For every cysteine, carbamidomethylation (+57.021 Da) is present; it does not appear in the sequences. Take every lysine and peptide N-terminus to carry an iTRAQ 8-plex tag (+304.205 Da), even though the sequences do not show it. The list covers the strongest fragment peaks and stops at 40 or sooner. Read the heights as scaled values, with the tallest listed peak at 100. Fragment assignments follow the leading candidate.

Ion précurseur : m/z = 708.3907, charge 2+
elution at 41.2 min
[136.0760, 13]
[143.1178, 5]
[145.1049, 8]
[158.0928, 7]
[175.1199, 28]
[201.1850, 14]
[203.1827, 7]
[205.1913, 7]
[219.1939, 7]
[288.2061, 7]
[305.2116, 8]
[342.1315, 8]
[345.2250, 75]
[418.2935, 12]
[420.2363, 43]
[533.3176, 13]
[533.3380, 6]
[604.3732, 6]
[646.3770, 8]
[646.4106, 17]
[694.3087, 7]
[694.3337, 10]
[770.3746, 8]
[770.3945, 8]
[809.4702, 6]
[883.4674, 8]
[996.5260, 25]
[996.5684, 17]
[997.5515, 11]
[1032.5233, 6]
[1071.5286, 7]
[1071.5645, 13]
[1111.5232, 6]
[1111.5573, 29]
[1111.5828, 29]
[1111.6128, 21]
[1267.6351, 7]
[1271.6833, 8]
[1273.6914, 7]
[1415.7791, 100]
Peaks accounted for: 136.0760 = imm. Y | 158.0928 = y1-NH3 | 175.1199 = y1 | 288.2061 = y2 | 305.2116 = cleaved tag | 345.2250 = y3 | 420.2363 = b1 | 533.3176 = b2 | 646.4106 = b3 | 770.3746 = y6 | 809.4702 = b4 | 883.4674 = y7 | 996.5684 = y8 | 1071.5645 = b6 | 1415.7791 = prec
Candidate: DLLYFDGLR (firm)
Formula: C59[13C]7H102N15[15N]O18 | Theoretical neutral mass: 1414.7763 Da | Bond coverage: 7 of 8 | Protein match: Plakophilin 3 (PKP3, A0ABI7W3U5) | Protein positions: 752-760 | Neutral mass: 1414.767 Da | Order not shown by the fragments: F5-D6

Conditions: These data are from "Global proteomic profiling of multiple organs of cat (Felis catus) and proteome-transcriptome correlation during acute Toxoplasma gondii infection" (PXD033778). The biological source of the sample is Felis catus. Experimental condition: time: 7 days post-infection. Enzyme used for proteolysis: trypsin. Acquisition was done on TripleTOF 5600.